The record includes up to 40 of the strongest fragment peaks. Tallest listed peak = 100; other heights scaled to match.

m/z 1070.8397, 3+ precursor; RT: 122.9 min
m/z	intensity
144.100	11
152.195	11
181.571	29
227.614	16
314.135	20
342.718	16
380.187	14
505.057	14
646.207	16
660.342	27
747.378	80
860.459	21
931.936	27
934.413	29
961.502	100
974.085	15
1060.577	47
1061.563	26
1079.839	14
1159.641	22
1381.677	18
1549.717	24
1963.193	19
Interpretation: MGMEAVMALLEATPDTPAC(+119.00)VVTLSGNQSVR
P(correct): 0.40
Other contenders: n/a
Peaks accounted for: 961.502 (y9), 747.378 (y7), 1060.577 (y10), 934.413 (b9), 931.936 (y17++), 660.342 (y6), 1549.717 (y14), 1159.641 (y11), 860.459 (y8), 314.135 (int. TPD), 1381.677 (y12)

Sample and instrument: The analysed material came from Homo sapiens. Recorded for this sample: strain: HCCLM3; material: cells; treatment: ionizing irradiation; extract: CRTC2 pull-down, tryptic digest. Digestion of the proteins employed trypsin. Spectra were recorded on Orbitrap Eclipse using HCD fragmentation.